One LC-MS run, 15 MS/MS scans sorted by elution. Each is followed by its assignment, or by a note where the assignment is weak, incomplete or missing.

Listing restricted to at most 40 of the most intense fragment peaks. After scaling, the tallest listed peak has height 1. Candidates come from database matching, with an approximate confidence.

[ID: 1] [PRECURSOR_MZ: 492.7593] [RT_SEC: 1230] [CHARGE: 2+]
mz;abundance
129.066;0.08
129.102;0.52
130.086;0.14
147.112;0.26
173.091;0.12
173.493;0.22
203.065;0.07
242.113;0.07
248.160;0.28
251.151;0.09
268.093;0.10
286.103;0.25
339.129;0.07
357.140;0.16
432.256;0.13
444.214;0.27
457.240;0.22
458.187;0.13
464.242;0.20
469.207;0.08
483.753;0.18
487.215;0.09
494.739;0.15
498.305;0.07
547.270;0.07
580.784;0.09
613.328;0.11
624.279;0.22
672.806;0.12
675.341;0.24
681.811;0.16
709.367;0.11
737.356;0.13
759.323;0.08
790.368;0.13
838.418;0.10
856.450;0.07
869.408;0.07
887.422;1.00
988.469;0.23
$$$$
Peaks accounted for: y1 +K at 147.11, y2 +T at 248.16, y4 +HL at 498.31, y5 +D at 613.33, y7 +DK at 856.45, y8^2 +G at 457.24, b2 +AG at 129.07, b5 +DKD at 487.22, b6 +H at 624.28, b7 +L at 737.36, y1-H2O at 129.10, y1-NH3 at 130.09, b5-H2O at 469.21, p-H2O^2 at 483.75
ID: AGDKDHLTK
Confidence: 0.99
Close rivals: none
Modified residues: none
Chemical formula: C41H69N13O15
Error: +0.4 ppm
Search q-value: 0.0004
Protein's organism: Mus musculus
Neutral mass: 983.504 Da
Specificity: one end was not made by the enzyme

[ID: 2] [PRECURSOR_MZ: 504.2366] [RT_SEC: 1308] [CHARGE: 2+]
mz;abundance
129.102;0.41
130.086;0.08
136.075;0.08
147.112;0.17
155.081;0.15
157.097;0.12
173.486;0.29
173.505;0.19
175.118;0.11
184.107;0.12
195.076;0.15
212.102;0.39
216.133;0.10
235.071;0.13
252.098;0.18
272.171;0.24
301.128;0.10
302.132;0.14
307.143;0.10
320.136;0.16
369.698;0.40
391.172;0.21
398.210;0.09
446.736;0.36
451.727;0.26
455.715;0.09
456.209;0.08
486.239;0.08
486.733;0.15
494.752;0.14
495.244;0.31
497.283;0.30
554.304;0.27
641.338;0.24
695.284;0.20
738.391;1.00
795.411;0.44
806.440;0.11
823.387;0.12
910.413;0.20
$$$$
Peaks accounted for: y1 +K at 147.11, y2 +C[Carbamidomethyl] at 307.14, y5 +C[Carbamidomethyl]EV at 695.28, y6 +K at 823.39, y7 +S at 910.41, y7^2 at 455.72, y1-H2O at 129.10, y1-NH3 at 130.09, a2 at 157.10
ID: PSKC[Carbamidomethyl]EVC[Carbamidomethyl]K
Confidence: 0.90
Close rivals: none
Modified residues: carbamidomethylation on C4 and carbamidomethylation on C7
Chemical formula: C40H70N12O14S2
Error: +1.1 ppm
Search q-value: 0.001
Neutral mass: 1006.459 Da
Specificity: one end was not made by the enzyme

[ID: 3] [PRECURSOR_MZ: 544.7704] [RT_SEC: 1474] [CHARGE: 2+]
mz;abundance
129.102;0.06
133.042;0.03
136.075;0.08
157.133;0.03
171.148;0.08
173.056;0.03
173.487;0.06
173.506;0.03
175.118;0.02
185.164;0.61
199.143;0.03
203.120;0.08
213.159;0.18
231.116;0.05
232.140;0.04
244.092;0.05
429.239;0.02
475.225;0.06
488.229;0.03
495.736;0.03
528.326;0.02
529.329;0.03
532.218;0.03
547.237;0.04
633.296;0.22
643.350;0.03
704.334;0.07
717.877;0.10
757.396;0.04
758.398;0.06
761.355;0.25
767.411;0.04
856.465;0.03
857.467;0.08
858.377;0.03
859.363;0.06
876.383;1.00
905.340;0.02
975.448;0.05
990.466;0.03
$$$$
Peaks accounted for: y1 +R at 175.12, y2 +G at 232.14, y4 +NE at 475.23, y6 +SA at 633.30, y7 +A at 704.33, y8 +G at 761.36, y9 +N[Deamidated] at 876.38, y10 +V at 975.45, y10^2 at 488.23, b2 +LV at 213.16, y9-H2O at 858.38, y9-NH3 at 859.36, a2 at 185.16, internal N[Deamidated]G at 173.06, internal NE at 244.09
ID: LVN[Deamidated]GASANEGR
Confidence: 0.99
Close rivals: none
Modified residues: deamidation on N3
Chemical formula: C43H73N15O18
Error: +0.4 ppm
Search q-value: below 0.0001
Protein's organism: Mus musculus
Neutral mass: 1087.526 Da

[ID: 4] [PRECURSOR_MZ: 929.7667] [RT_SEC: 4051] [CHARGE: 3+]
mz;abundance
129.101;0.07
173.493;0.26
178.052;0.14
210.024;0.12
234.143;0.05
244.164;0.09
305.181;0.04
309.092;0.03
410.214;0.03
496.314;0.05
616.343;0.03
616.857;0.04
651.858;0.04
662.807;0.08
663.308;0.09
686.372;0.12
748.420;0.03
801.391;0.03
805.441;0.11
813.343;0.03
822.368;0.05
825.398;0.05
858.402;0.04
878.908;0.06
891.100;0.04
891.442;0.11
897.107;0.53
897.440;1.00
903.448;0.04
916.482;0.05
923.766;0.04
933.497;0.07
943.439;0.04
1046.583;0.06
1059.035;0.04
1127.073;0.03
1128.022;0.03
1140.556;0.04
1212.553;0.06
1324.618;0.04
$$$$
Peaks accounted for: y2 +SK at 234.14, y3 +A at 305.18, y8 at 748.42, y9 +G at 805.44, y10 +Q at 933.50, y11 +L at 1046.58, y19^2 at 903.45, b4 at 410.21, b7 +YEV at 801.39, y1-H2O at 129.10, y10-NH3 at 916.48, y23-H3PO4^2 at 1140.56, b16-H3PO4^2 at 822.37, b17-H3PO4^2 at 878.91, p-H3PO4^3 at 897.11, p-H2O^3 at 923.77, p-H3PO4^3+i at 897.44
ID: SKGHYEVT[Phospho]GSDDEAGKLQGSGVSLASK
Confidence: 0.45
Close rivals: SKGHYEVTGS[Phospho]DDEAGKLQGSGVSLASK - 0.35; something else - 0.20
These differ only in where the modification sits.
Protein's organism: Mus musculus
Neutral mass: 2786.278 Da

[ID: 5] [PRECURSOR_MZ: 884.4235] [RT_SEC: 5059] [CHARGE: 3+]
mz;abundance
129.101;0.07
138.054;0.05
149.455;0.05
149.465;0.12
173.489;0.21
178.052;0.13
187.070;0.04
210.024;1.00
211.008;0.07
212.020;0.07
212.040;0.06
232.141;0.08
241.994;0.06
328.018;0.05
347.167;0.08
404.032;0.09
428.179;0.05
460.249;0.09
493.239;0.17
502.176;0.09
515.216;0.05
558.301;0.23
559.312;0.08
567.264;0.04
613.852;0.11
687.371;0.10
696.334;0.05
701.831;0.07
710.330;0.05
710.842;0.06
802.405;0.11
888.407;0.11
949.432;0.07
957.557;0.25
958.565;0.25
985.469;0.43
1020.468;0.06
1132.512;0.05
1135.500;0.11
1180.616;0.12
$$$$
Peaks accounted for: y5 at 558.30, y8 +SQD at 888.41, y9 +P at 985.47, y9^2 at 493.24, b14^2 at 710.33, b5-H2O at 515.22, b14-NH3^2 at 701.83, internal PSQD at 428.18
ID: TSDQTLSKEESGVGVFPSQDPAQSR picked at isotope +1
Confidence: 0.60
Close rivals: something else - 0.40
Neutral mass: 2650.249 Da (M+1 peak)

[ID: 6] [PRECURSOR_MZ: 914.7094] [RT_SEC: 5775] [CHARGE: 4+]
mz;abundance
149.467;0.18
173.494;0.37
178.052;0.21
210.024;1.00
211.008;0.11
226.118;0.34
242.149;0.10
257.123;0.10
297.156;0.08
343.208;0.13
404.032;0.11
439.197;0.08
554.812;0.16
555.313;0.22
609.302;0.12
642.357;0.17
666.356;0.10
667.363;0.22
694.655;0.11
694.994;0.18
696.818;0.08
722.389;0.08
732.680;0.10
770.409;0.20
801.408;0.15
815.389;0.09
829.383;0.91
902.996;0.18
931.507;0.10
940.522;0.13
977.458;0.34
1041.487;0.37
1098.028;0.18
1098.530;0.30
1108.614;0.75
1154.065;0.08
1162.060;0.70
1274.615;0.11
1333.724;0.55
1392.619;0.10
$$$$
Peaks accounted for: y3 +PAR at 343.21, y6 +GLE at 642.36, y7 +Q at 770.41, y9 +AV at 940.52, y11 +PA at 1108.61, y11^2 at 554.81, y13 +PQ at 1333.72, y13^2 at 667.36, b12 at 1392.62, b12^2 at 696.82, b15^2 +PPA at 829.38, b18^2 +PAQ at 977.46, b19^2 +Q at 1041.49, b19^3 at 694.66, b20^2 +L at 1098.03, b21^2 +Q at 1162.06, b23^2 +PQ at 1274.62, y14-H2O^2 at 722.39, internal QP at 226.12, internal QL at 242.15, internal QQ at 257.12, internal PAQ at 297.16, internal PAQQLQ at 666.36, b19^3+i at 694.99, b20^2+i at 1098.53
ID: GPEEDLSHRNQEPPAPAQQLQPQPAAVQGLEPAR
Confidence: 0.90
Close rivals: none
Modified residues: none
Chemical formula: C156H247N49O53
Error: -1.5 ppm
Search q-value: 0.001
Protein's organism: Mus musculus
Neutral mass: 3654.808 Da
Specificity: one end was not made by the enzyme

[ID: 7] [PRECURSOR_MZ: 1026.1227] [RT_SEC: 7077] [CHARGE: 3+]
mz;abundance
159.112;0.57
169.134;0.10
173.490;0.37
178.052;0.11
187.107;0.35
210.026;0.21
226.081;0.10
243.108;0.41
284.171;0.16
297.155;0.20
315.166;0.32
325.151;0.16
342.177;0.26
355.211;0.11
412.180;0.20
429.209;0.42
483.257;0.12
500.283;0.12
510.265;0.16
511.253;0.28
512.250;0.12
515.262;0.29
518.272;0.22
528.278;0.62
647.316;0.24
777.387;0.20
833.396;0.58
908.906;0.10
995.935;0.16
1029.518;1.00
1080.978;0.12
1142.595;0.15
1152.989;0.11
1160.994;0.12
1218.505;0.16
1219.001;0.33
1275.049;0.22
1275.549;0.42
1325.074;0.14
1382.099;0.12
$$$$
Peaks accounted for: y2 +HK at 284.17, y3 +A at 355.21, y4 +Y at 518.27, y5 +E at 647.32, y6 +W at 833.40, y8 +PV at 1029.52, y8^2 at 515.26, y9 +L at 1142.60, y20^2 at 1080.98, y21^2 +C[Carbamidomethyl] at 1160.99, y22^2 +D at 1218.51, y23^2 +I at 1275.05, b2 +SV at 187.11, b3 +Q at 315.17, b4 +N at 429.21, b5 +V at 528.28, b3-H2O at 297.16, b4-NH3 at 412.18, b5-H2O at 510.27, b5-NH3 at 511.25, a2 at 159.11, a5 at 500.28, internal QN at 243.11, internal VQN at 342.18, internal PVWE at 512.25, y22^2+i at 1219.00, y23^2+i at 1275.55
ID: SVQNVIDC[Carbamidomethyl]GNAGSC[Carbamidomethyl]EGGNDLPVWEYAHK
Confidence: 0.99
Close rivals: none
Modified residues: carbamidomethylation on C8 and carbamidomethylation on C14
Chemical formula: C129H194N38O46S2
Error: +0.4 ppm
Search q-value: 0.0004
Protein's organism: Mus musculus
Neutral mass: 3075.346 Da
Specificity: one end was not made by the enzyme

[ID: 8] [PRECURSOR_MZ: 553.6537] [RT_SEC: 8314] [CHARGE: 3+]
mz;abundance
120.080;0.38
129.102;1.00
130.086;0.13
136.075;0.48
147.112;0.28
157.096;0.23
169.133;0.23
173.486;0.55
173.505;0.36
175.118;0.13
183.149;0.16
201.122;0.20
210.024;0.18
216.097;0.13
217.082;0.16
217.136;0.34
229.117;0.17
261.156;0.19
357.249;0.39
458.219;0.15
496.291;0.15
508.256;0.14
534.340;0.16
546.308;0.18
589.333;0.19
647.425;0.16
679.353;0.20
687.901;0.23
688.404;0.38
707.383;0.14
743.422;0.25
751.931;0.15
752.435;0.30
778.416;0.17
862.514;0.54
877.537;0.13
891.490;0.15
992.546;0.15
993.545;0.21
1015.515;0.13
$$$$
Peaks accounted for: y1 +K at 147.11, y3 +PI at 357.25, y9 at 992.55, y10^2 +V at 546.31, y13^2 +GII at 687.90, y14^2 +Q at 751.93, b2 +GV at 157.10, y1-NH3 at 130.09, y14-NH3^2 at 743.42, b9-H2O at 862.51, a2 at 129.10
ID: GVQGIIVVNTEGIPIK, carrying a sodium ion in place of a proton (+21.982 Da) at an undetermined site
Confidence: 0.40
Close rivals: something else - 0.60
Neutral mass: 1657.939 Da

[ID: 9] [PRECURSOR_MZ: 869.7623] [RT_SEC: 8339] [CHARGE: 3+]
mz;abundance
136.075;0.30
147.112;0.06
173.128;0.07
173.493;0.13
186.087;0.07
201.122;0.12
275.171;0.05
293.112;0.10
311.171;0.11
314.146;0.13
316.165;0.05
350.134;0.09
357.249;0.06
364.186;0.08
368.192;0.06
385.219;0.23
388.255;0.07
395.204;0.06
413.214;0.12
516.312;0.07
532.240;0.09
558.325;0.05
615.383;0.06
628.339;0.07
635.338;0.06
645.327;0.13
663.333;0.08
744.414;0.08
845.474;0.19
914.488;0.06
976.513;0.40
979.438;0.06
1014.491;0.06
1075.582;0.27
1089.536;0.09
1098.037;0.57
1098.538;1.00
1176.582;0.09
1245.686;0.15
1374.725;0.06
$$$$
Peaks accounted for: no assignments
ID: no peptide assigned
Neutral mass: 2606.265 Da

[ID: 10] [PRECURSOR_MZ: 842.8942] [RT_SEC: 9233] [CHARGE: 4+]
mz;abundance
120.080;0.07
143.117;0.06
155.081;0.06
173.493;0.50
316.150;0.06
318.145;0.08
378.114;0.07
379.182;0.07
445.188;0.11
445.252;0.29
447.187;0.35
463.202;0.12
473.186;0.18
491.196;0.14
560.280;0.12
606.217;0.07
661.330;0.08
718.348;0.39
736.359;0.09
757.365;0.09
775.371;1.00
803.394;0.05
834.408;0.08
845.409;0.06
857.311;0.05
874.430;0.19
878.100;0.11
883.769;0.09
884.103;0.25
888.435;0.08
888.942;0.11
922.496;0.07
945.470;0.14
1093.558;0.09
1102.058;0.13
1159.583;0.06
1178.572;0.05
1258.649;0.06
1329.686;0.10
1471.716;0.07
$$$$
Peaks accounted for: y4 at 445.25, y5 +D at 560.28, y6 +T at 661.33, y7 +G at 718.35, y8 +G at 775.37, y9 +V at 874.43, y10 +A at 945.47, y16 at 1471.72, y16^2 at 736.36, y23^2 at 1102.06, y27^3 at 883.77, b3 +C[Pyro-carbamidomethyl]FS at 378.11, b4 +I at 491.20, b5 +D at 606.22, y8-H2O at 757.37, y8-H2O^2 at 379.18, y18-H2O^2 at 845.41, y23-NH3^2 at 1093.56, b4-H2O at 473.19, b8-NH3 at 857.31, a4 at 463.20, internal PG at 155.08, internal SID at 316.15, internal PGY at 318.15, internal PGYE at 447.19, immonium F at 120.08, y27^3+i at 884.10
ID: C[Pyro-carbamidomethyl]FSIDNPGYEPEVVAVHPGGDTVAVGGTDGNVR
Confidence: 0.40
Close rivals: something else - 0.60
Neutral mass: 3367.548 Da

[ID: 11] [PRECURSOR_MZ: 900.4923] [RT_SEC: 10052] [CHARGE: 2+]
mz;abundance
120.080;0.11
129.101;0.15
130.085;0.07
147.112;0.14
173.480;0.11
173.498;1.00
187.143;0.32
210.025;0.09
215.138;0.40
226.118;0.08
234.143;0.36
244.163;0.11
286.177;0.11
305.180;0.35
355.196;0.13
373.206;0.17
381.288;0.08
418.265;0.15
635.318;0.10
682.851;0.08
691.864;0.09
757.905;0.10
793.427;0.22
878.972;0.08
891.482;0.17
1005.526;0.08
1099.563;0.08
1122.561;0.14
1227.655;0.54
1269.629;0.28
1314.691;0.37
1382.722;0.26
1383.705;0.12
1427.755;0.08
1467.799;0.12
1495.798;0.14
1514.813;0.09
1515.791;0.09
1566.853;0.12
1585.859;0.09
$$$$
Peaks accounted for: y1 +K at 147.11, y2 +S at 234.14, y3 +A at 305.18, y4 +I at 418.27, y11 at 1227.66, y12 +S at 1314.69, y13 +L at 1427.76, y14 +S at 1514.81, y14^2 at 757.91, y15 +A at 1585.86, y15^2 at 793.43, b2 +TL at 215.14, b3 +A at 286.18, b4 +S at 373.21, b11 at 1122.56, b12 +F at 1269.63, b13 +I at 1382.72, b14 +I at 1495.80, b15 +A at 1566.85, y1-H2O at 129.10, y1-NH3 at 130.09, b4-H2O at 355.20, a2 at 187.14, a14 at 1467.80, p-H2O^2 at 891.48, immonium F at 120.08
ID: TLASLSPETSLFIIASK and a sodium ion in place of a proton (+21.982 Da), position not fixed by the fragments
Confidence: 0.90
Close rivals: none
Neutral mass: 1798.970 Da

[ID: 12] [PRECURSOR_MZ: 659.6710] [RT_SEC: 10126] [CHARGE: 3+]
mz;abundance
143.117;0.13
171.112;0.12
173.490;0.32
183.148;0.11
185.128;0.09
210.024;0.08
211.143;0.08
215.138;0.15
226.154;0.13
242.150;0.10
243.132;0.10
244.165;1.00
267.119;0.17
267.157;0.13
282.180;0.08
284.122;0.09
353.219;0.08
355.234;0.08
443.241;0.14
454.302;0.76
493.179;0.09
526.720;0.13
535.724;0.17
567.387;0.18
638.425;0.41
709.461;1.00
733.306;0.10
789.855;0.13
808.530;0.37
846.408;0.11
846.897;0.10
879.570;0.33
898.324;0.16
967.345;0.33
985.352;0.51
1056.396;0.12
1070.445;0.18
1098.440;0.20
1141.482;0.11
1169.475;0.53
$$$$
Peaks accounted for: y2 +PK at 244.17, y4 +PI at 454.30, y5 +I at 567.39, y6 +A at 638.43, y7 +A at 709.46, y7^2 at 355.23, y8 +V at 808.53, y9 +A at 879.57, b8 at 898.32, b9 +S at 985.35, b10 +I at 1098.44, b11 +A at 1169.48, y2-H2O at 226.15, b9-H2O at 967.35, a10 at 1070.45, a11 at 1141.48, internal AV-CO at 143.12, internal AV at 171.11, internal IP-CO at 183.15, internal AI at 185.13, internal IP at 211.14, internal AVA at 242.15, internal AIP at 282.18, internal AAIP at 353.22
ID: GTDEC[Carbamidomethyl]AIESIAVAAIPIPK + a sodium ion in place of a proton (+21.982 Da) (site open)
Confidence: 0.90
Close rivals: none
Protein's organism: Mus musculus
Neutral mass: 1975.991 Da

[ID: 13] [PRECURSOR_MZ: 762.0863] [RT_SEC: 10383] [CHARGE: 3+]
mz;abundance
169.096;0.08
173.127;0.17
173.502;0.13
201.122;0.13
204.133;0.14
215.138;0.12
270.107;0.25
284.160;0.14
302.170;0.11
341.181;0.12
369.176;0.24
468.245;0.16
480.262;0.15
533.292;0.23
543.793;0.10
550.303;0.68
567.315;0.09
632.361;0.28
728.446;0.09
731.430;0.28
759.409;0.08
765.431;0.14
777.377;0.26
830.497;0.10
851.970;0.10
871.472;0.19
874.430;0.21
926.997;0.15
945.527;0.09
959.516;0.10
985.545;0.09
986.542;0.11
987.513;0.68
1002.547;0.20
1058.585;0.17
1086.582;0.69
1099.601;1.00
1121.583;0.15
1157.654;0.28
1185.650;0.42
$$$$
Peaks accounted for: y2 +GK at 204.13, y5 +SLE at 533.29, y6 +V at 632.36, y7 +V at 731.43, y8 +V at 830.50, y9 +D at 945.53, y10 +G at 1002.55, y11 +P at 1099.60, y11^2 at 550.30, y17^2 at 871.47, b2 +SL at 201.12, b3 +T at 302.17, b7 at 777.38, b8 +P at 874.43, b9 +I at 987.51, b10 +V at 1086.58, b11 +V at 1185.65, b3-H2O at 284.16, a2 at 173.13, a9 at 959.52, a10 at 1058.59, a11 at 1157.65, internal LT at 215.14, internal PGD at 270.11, internal VPGD at 369.18, internal PGDVV at 468.25, internal PGDVVV at 567.32
ID: SLTIQPDPIVVPGDVVVSLEGK + a sodium ion in place of a proton (+21.982 Da) (site open)
Confidence: 0.90
Close rivals: none
Protein's organism: Mus musculus
Neutral mass: 2283.237 Da

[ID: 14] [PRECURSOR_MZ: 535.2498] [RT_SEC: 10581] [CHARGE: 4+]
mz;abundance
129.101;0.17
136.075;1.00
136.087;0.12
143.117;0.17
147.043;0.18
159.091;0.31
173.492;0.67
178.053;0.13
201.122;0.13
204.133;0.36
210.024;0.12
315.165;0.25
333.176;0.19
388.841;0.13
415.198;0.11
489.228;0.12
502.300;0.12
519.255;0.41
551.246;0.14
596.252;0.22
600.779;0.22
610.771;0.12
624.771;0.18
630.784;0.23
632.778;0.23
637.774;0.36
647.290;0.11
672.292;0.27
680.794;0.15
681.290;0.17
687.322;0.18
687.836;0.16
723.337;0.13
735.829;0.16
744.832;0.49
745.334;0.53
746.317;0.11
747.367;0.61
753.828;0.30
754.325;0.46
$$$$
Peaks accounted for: y2 +GK at 204.13, y3 +E at 333.18, y4 +W at 519.26, y10^2 at 630.78, y11^2 +I at 687.32, y12^2 +D at 744.83, y1-H2O at 129.10, y3-H2O at 315.17, y12-H2O^2 at 735.83, immonium Y at 136.08, immonium W at 159.09, y12^2+i at 745.33
ID: YGINTTDIFQTVDLWEGK and a calcium ion in place of two protons (+37.947 Da), position not fixed by the fragments
Confidence: 0.40
Close rivals: something else - 0.60
Neutral mass: 2136.970 Da

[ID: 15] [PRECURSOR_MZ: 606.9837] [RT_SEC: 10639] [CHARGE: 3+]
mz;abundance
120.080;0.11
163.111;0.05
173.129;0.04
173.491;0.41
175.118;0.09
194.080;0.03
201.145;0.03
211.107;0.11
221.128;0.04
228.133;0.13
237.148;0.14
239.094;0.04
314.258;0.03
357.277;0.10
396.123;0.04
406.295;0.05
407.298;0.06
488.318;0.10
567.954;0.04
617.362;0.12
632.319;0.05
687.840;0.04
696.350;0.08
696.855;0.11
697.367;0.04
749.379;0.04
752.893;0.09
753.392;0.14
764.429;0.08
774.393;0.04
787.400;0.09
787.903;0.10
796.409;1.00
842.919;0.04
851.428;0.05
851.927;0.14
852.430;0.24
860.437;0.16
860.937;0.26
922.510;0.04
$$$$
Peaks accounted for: no assignments
ID: none found
Neutral mass: 1817.929 Da

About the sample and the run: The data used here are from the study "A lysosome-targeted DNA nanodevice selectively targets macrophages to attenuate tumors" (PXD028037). The material is from Mus musculus. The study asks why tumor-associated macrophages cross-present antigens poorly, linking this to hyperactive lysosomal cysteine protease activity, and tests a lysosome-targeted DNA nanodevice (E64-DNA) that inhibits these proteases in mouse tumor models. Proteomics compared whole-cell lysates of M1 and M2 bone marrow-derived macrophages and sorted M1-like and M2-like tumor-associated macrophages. Proteolysis was carried out with trypsin. MS/MS on Orbitrap Fusion Lumos, fragmentation by HCD.